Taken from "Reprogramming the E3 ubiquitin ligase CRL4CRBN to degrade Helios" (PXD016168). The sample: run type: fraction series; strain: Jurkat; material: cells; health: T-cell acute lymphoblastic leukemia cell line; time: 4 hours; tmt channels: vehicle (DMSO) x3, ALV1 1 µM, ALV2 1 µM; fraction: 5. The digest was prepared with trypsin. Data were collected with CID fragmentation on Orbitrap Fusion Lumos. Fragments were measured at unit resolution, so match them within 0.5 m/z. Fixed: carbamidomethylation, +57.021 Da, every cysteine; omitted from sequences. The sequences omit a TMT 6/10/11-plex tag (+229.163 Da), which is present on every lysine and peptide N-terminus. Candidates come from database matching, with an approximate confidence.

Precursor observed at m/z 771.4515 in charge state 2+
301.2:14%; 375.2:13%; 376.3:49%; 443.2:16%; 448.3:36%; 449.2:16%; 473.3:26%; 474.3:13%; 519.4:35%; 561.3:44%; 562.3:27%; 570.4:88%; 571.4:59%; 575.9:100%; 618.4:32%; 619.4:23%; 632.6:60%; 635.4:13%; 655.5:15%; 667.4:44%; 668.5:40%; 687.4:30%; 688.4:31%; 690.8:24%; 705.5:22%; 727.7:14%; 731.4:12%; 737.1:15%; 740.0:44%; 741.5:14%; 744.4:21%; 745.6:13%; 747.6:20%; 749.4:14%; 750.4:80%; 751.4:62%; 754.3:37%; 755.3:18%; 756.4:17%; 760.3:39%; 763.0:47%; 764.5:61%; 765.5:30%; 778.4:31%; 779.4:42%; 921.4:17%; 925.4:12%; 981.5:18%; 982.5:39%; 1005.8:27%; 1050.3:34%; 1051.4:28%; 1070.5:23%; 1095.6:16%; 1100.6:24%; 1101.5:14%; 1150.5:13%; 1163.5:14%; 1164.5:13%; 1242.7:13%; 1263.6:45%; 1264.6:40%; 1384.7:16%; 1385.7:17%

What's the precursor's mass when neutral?
1540.888 Da, i.e. (m/z − 1.00728) × 2.

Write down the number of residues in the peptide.
Number of residues: 10.

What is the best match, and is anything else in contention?
AFIGCPPPPK (very high, 99%)

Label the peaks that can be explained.
301.2 b1 | 376.3 y1 | 448.3 b2 | 473.3 y2 | 561.3 b3 | 570.4 y3 | 618.4 b4 | 667.4 y4 | 764.5 y5 | 765.5 y5 13C | 778.4 b5 | 981.5 y7

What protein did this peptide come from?
Complement receptor type 2 (CR2, P20023), residues 847 to 856.